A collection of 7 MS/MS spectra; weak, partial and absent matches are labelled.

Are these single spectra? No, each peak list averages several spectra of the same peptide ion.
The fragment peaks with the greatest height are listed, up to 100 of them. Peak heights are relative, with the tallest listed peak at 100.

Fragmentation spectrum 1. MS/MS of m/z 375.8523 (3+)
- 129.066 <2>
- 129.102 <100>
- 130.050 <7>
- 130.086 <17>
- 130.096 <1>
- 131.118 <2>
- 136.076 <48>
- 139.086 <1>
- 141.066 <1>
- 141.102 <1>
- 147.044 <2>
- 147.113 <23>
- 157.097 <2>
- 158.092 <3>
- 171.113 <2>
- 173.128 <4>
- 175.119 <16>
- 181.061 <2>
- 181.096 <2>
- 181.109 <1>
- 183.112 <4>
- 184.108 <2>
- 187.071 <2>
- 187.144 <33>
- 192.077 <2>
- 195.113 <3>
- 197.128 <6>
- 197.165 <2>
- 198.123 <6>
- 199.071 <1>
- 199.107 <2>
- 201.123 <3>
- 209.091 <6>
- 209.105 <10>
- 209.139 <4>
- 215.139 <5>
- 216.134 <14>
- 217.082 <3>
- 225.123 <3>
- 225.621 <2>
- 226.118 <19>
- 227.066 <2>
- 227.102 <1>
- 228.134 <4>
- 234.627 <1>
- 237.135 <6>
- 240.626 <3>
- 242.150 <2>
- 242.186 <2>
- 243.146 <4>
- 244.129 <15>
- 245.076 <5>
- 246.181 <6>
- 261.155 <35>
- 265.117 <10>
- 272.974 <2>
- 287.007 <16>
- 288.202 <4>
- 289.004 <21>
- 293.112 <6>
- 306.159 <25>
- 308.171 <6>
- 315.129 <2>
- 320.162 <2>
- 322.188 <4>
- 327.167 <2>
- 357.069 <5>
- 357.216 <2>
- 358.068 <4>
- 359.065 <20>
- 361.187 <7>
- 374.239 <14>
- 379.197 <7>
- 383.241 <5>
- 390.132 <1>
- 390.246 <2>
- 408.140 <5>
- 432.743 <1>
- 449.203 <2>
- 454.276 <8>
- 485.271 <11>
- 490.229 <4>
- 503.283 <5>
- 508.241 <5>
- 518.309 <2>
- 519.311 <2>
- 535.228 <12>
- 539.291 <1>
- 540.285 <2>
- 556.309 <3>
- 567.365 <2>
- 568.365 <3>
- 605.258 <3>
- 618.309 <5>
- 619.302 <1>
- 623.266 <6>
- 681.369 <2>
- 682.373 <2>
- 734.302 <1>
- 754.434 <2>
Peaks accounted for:
147.113,y1 +K
261.155,y2 +N
374.239,y3 +I
503.283,y4 +E
618.309,y5 +D
216.134,b2 +SK
379.197,b3 +Y
508.241,b4 +E
623.266,b5 +D
129.102,y1-H2O
130.086,y1-NH3
243.146,y2-H2O
244.129,y2-NH3
357.216,y3-NH3
485.271,y4-H2O
198.123,b2-H2O
199.107,b2-NH3
361.187,b3-H2O
181.096,b3-H2O++
605.258,b5-H2O
734.302,b6-H2O
390.132,internal YED-H2O
408.140,internal YED
136.076,Y immonium
619.302,y5 13C
Candidate peptides: {"SKYEDEINK": "99%"}
Modifications: none | Monoisotopic mass: 1124.5350 Da

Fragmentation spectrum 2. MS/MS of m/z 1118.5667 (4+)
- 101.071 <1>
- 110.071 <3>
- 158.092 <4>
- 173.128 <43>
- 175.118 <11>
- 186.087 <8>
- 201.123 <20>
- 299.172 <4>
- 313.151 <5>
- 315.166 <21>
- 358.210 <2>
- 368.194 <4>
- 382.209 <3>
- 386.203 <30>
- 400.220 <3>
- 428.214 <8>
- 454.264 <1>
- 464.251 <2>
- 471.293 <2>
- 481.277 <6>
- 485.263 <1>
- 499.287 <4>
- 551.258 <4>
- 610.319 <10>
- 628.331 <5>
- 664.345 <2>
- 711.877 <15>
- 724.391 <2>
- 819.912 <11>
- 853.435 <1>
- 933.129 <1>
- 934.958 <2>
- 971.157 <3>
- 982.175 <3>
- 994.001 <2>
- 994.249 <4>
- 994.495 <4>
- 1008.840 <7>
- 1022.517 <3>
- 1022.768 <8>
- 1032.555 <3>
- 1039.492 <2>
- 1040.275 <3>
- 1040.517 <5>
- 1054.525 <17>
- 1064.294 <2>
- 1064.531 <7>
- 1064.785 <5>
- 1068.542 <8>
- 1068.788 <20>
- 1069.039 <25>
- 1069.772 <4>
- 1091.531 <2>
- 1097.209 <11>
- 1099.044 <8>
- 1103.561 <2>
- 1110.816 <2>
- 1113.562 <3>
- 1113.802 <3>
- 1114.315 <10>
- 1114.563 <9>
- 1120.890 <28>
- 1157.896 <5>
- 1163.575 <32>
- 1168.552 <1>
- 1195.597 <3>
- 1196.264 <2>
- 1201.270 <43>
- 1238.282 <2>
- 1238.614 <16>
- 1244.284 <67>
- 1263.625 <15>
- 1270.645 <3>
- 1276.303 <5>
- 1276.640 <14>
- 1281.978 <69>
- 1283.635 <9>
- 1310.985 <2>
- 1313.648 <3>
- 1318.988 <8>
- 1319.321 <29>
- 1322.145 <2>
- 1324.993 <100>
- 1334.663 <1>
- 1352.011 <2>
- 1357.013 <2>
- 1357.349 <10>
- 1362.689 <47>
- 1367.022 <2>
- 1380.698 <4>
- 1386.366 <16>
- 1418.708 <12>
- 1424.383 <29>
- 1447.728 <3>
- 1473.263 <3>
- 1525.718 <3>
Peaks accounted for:
175.118,y1 +R
1195.597,y10
711.877,y12++ +AR
819.912,y14++ +SE
934.958,y16++ +TE
1099.044,y19++ +NTL
1163.575,y20++ +E
1263.625,y22++ +SL
933.129,y24+++ +RD
1008.840,y26+++ +NL
1054.525,y27+++ +H
1097.209,y28+++ +Q
1120.890,y29+++ +A
1201.270,y31+++ +LQ
1244.284,y32+++ +E
1281.978,y33+++ +I
1324.993,y34+++ +E
1362.689,y35+++ +L
1386.366,y36+++ +A
1424.383,y37+++ +N
1068.542,y37++++
201.123,b2 +TV
315.166,b3 +N
386.203,b4 +A
499.287,b5 +L
628.331,b6 +E
1357.349,b36+++
158.092,y1-NH3
464.251,y8-H2O++
368.194,b4-H2O
481.277,b5-H2O
610.319,b6-H2O
853.435,b8-NH3
173.128,a2
358.210,a4
471.293,a5
1114.315,precursor-NH3++++
186.087,internal NA
299.172,internal NAL
428.214,internal NALE
485.263,internal LEIE
101.071,Q immonium
110.071,H immonium
1068.788,y37++++ 13C
1069.039,y37++++ 13C2
1114.563,precursor-NH3++++ 13C
Candidate peptides: {"TVNALEIELQAQHNLRDSLENTLTESEARYSSQLSQVQR": "99%"}
Modifications: none | Monoisotopic mass: 4470.2375 Da

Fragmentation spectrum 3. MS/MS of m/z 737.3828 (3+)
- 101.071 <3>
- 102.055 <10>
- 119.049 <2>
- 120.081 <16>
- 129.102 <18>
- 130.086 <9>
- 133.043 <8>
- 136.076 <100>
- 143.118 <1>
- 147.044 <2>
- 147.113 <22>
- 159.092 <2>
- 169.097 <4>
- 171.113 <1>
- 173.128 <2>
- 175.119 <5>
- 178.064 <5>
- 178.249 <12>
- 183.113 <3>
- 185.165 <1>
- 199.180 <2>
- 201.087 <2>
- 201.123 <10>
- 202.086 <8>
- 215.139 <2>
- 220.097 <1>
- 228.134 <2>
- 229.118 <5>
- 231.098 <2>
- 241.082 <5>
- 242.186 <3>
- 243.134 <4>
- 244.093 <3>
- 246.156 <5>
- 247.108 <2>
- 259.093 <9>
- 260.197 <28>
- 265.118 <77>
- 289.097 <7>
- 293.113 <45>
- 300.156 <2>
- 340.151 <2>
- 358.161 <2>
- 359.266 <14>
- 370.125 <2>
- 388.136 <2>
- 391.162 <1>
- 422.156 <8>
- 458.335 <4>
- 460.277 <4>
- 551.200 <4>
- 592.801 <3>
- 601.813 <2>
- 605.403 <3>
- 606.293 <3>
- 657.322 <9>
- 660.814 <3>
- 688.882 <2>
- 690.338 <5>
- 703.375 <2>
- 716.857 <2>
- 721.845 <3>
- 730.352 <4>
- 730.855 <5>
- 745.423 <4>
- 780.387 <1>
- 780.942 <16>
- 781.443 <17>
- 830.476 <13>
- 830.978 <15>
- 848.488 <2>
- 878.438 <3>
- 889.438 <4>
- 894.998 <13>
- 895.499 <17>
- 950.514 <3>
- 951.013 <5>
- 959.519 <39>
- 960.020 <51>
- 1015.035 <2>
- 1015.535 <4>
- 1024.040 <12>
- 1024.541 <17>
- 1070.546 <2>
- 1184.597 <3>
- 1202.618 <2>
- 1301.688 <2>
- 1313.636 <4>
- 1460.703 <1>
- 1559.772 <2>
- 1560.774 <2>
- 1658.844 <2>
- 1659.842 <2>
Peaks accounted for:
147.113,y1 +K
260.197,y2 +L
359.266,y3 +V
458.335,y4 +V
605.403,y5 +F
848.488,y7 +NE
688.882,y12++
745.423,y13++ +L
780.942,y14++ +A
830.476,y15++ +V
894.998,y16++ +E
959.519,y17++ +E
1024.040,y18++ +E
293.113,b2 +YE
422.156,b3 +E
551.200,b4 +E
129.102,y1-H2O
130.086,y1-NH3
242.186,y2-H2O
950.514,y17-H2O++
951.013,y17-NH3++
1015.035,y18-H2O++
1015.535,y18-NH3++
265.118,a2
143.118,internal VA-CO
171.113,internal VA
201.087,internal AE
201.123,internal EV-CO
229.118,internal EV
231.098,internal EE-CO
241.082,internal EE-H2O
244.093,internal EN
259.093,internal EE
300.156,internal EVA
340.151,internal EEV-H2O
358.161,internal EEV
370.125,internal EEE-H2O
388.136,internal EEE
391.162,internal NEF
102.055,E immonium
120.081,F immonium
136.076,Y immonium
781.443,y14++ 13C
830.978,y15++ 13C
895.499,y16++ 13C
960.020,y17++ 13C
1024.541,y18++ 13C
Candidate peptides: {"YEEEVALRATAENEFVVLK": "99%"}
Modifications: none | Monoisotopic mass: 2209.1267 Da

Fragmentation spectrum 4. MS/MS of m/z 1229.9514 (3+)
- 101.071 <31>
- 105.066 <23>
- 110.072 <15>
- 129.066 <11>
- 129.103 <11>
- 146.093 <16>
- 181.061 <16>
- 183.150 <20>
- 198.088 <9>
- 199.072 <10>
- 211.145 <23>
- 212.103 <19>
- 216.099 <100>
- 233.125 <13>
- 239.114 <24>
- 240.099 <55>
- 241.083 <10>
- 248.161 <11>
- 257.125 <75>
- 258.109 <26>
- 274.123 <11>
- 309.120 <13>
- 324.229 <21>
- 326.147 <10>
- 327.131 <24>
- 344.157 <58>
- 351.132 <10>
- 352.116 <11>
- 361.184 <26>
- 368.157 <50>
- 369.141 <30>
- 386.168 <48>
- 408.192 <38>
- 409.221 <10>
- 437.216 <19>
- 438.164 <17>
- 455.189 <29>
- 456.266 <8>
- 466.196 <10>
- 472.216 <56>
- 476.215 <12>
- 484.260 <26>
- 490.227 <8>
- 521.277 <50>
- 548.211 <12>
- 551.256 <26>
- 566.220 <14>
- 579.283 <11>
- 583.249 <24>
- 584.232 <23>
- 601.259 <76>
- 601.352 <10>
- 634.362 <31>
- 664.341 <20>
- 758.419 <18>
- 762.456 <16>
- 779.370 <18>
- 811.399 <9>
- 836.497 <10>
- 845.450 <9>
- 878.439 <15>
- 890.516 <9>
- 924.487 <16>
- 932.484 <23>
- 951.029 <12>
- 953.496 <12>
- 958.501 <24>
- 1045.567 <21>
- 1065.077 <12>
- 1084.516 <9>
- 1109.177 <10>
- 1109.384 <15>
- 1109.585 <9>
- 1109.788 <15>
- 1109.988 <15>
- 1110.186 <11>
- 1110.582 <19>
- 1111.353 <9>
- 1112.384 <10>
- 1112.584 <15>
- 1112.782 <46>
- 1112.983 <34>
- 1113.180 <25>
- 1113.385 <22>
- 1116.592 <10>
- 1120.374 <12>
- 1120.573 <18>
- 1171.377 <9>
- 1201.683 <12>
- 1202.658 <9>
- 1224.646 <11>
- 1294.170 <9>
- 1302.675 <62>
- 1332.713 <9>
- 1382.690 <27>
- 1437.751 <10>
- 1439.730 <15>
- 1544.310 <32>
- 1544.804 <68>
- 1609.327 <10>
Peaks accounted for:
248.161,y2 +TK
408.192,y3 +C(cam)
521.277,y4 +L
634.362,y5 +I
762.456,y6 +K
890.516,y7 +Q
1065.077,y17++
1302.675,y21++
1382.690,y22++ +C(cam)
1544.310,y25++ +PLL
216.099,b2 +SQ
344.157,b3 +Q
472.216,b4 +Q
601.259,b5 +E
811.399,b7 +PL
924.487,b8 +L
1084.516,b9 +C(cam)
129.103,y1-H2O
1294.170,y21-NH3++
198.088,b2-H2O
199.072,b2-NH3
326.147,b3-H2O
327.131,b3-NH3
455.189,b4-NH3
583.249,b5-H2O
584.232,b5-NH3
324.229,internal PLL
368.157,internal QQE-H2O
386.168,internal QQE
466.196,internal SYQS
476.215,internal PSYQ
484.260,internal PLLC(cam)
101.071,Q immonium
1544.804,y25++ 13C
Candidate peptides: {"SQQQEPLLC(cam)PSYQSYFKTIEELQQKILC(cam)TK": "90%"}
Modifications: carbamidomethylation on C9 and carbamidomethylation on C28 | Monoisotopic mass: 3686.8324 Da

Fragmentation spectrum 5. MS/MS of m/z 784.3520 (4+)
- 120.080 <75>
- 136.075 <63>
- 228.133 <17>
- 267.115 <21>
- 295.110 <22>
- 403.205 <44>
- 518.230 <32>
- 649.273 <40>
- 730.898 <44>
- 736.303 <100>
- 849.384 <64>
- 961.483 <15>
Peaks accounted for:
403.205,y3 +NNR
518.230,y4 +D
649.273,y5 +M
736.303,y6 +S
849.384,y7 +L
295.110,b2 +M(ox)F
267.115,a2
120.080,F immonium
Candidate peptides: {"M(ox)FFDAELSQM(ox)QTHVSDTSVVLSMDNNR": "60%"}

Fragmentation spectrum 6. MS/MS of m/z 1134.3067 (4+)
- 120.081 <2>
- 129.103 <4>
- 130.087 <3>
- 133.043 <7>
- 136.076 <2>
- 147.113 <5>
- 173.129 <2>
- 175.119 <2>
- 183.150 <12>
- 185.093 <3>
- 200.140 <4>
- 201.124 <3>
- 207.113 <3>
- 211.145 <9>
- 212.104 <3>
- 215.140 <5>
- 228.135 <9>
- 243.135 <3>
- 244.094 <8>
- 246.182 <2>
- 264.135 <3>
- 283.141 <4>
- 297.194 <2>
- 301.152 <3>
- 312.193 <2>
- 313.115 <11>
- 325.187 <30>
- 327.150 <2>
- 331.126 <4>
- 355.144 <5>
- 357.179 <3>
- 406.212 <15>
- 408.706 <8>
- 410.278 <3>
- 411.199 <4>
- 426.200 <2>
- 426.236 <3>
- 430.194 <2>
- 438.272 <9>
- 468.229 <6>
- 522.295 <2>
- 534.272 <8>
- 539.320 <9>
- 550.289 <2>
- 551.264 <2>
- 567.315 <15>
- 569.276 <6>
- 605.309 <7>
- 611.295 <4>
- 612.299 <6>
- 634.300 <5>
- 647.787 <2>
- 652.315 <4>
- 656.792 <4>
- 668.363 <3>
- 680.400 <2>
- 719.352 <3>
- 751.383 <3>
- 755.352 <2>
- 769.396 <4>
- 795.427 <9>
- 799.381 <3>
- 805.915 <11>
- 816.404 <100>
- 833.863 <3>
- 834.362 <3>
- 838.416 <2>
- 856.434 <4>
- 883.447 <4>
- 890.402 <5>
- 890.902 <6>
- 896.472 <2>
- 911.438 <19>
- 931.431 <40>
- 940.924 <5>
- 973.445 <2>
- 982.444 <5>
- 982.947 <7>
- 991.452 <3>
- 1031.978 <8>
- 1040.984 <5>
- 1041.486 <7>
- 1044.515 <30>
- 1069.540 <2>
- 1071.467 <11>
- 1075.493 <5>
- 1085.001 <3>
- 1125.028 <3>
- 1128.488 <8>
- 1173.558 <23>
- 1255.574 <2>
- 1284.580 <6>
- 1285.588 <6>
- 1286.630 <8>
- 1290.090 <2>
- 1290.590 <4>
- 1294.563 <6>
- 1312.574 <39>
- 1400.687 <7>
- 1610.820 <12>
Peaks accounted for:
147.113,y1 +K
246.182,y2 +V
406.212,y3 +C(cam)
534.272,y4 +Q
605.309,y5 +A
719.352,y6 +N
816.404,y7 +P
408.706,y7++
931.431,y8 +D
1044.515,y9 +I
1173.558,y10 +E
1400.687,y12 +NL
1610.820,y14 +PL
805.915,y14++
856.434,y15++ +T
611.295,b5
755.352,b7 +SG
911.438,b9 +GV
1071.467,b10 +C(cam)
1128.488,b11 +G
1312.574,b13 +PS
656.792,b13++
833.863,b16++ +PPC(cam)
890.402,b17++ +I
940.924,b18++ +T
991.452,b19++ +T
1040.984,b20++ +V
1255.574,b24++
129.103,y1-H2O
130.087,y1-NH3
799.381,y7-NH3
1294.563,b13-H2O
647.787,b13-H2O++
982.444,b19-H2O++
1031.978,b20-H2O++
1075.493,b21-H2O++
1125.028,b22-H2O++
1290.090,b25-H2O++
1290.590,b25-NH3++
207.113,a2
264.135,a3
883.447,a9
1284.580,a13
173.129,internal TV-CO
183.150,internal PL-CO
185.093,internal PS
200.140,internal LN-CO
201.124,internal TV
211.145,internal PL
212.104,internal PN
215.140,internal IT
228.135,internal LN
243.135,internal LE
244.094,internal NE
283.141,internal PNA
301.152,internal SVN
312.193,internal LTP
313.115,internal NES-H2O
325.187,internal PLN
331.126,internal NES
355.144,internal PPC(cam)
357.179,internal NLE
411.199,internal PNAQ
426.236,internal TPLN
430.194,internal SVNE
438.272,internal PLNL
468.229,internal PPC(cam)I
567.315,internal PLNLE
569.276,internal PPC(cam)IT
652.315,internal PSPPC(cam)I
680.400,internal PLNLEI
120.081,F immonium
133.043,C(cam) immonium
136.076,Y immonium
834.362,b16++ 13C
890.902,b17++ 13C
982.947,b19-H2O++ 13C
1041.486,b20++ 13C
1285.588,a13 13C
Candidate peptides: {"SFGYRSGGVC(cam)GPSPPC(cam)ITTVSVNESLLTPLNLEIDPNAQC(cam)VK": "99%"}
Modifications: carbamidomethylation on C10, carbamidomethylation on C16 and carbamidomethylation on C40 | Monoisotopic mass: 4533.1978 Da

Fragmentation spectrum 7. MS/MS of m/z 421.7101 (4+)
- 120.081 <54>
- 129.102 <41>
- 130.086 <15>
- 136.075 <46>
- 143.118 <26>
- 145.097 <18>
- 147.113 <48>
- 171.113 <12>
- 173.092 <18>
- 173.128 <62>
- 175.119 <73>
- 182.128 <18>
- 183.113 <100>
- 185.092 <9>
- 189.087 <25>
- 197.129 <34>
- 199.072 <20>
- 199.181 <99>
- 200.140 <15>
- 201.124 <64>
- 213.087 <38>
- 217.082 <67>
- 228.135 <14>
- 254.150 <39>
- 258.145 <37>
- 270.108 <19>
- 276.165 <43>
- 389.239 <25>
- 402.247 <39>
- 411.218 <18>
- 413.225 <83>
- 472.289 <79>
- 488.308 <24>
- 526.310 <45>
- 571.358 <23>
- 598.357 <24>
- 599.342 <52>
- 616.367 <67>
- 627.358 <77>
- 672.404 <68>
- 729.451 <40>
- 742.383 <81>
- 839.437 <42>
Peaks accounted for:
175.119,y1 +R
276.165,y2 +T
413.225,y3 +H
526.310,y4 +L
627.358,y5 +T
742.383,y6 +D
839.437,y7 +P
201.124,b2 +VT
411.218,y7-H2O++
183.113,b2-H2O
254.150,b3-H2O
173.128,a2
Candidate peptides: {"VTATDLDEPDTLHTR": "99%"}
Modifications: none | Monoisotopic mass: 1682.8111 Da

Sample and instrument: This one is from Homo sapiens. Fragmentation by HCD.